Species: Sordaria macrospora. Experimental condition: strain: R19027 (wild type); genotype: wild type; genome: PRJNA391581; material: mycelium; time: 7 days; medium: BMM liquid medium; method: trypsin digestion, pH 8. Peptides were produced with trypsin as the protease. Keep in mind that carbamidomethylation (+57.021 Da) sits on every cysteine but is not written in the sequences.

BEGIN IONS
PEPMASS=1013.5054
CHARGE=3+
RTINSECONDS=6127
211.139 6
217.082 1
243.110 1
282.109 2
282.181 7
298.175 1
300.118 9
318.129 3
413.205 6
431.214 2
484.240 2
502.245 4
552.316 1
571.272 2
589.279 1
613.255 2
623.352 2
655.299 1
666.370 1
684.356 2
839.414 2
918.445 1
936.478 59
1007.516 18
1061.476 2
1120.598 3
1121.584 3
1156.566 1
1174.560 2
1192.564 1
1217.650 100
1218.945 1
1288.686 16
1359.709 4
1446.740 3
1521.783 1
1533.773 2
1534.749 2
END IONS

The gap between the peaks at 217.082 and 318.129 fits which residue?
Spacing 101.047 -> threonine (T), residue mass 101.048.

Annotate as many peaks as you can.
mz,ion
217.08,b2
243.11,int(NQ)
282.18,int(APL)
300.12,b3-H2O
318.13,b3
413.21,b4-H2O
431.21,b4
484.24,b5-H2O
502.25,b5
552.32,y4
571.27,b6-H2O
589.28,b6
623.35,y5
684.36,b7-H2O
839.41,y7
936.48,y8
1007.52,y9
1061.48,b10-H2O
1120.60,y10
1174.56,b11-H2O
1192.56,b11
1217.65,y11
1288.69,y12
1359.71,y13
1446.74,y14
1533.77,y15

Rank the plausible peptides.
DTTLASLDDFIANQSSAAPLAPSEAYTLR
Conf.: firm
Close rivals: none found

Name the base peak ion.
The peak at m/z 1217.650 comes from y11, that is, the last 11 residues (PLAPSEAYTLR), charge 1+.

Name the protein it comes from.
Lipoyl synthase, mitochondrial (SMACR_01256, A0A8S8ZYT2), residues 69 to 97.

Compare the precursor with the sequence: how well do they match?
Calculated m/z 1013.5033 implies an error of +2.1 ppm.

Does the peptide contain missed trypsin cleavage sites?
No missed sites.